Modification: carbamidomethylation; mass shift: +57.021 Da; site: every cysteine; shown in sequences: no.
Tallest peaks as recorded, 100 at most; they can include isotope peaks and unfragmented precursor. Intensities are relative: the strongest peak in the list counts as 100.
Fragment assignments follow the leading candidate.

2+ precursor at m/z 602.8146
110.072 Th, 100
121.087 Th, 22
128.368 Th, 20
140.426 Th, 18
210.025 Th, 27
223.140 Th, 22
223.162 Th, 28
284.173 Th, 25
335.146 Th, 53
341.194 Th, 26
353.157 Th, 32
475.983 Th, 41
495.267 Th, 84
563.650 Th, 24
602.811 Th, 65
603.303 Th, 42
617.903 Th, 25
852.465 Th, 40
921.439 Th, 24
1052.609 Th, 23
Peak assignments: y2 (284.173); y3 (341.194); y8 (852.465); y9++ (495.267); b3 (353.157); b9 (921.439); b3-H2O (335.146); parent++ (602.811); immonium H (110.072)
Best hit: SQHAQQLAGHK
Conf.: 0.90
Calculated monoisotopic mass: 1203.6109 Da; Precursor mass error: +3.1 ppm; Order not fixed by the main ion series: S1-Q2, A4-A8, H10-K11

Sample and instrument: The analysed material came from Arabidopsis thaliana. Proteolytic enzyme: trypsin.